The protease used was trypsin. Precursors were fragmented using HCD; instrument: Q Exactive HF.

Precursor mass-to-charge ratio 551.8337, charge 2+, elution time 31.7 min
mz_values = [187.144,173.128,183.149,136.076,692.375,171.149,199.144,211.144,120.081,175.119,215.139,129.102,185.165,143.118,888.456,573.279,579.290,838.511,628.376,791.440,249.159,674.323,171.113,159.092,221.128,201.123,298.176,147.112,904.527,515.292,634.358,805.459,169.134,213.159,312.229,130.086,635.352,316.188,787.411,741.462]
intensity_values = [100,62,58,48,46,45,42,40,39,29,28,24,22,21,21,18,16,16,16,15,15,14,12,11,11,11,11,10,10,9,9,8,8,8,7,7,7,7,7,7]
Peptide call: VVIVGGGFGGLK
Assignment confidence: fairly confident
Modified residues: none
Mass error: -1.6 ppm
Explained intensity: 28%
Observed mass: 1101.653 Da
Fragment assignments: imm F = 120.081 | y1-H2O = 129.102 | y1-NH3 = 130.086 | y1 = 147.112 | a2 = 171.149 | b2 = 199.144 | b3 = 312.229 | y7 = 635.352 | y8 = 692.375 | y9 = 791.440 | y10 = 904.527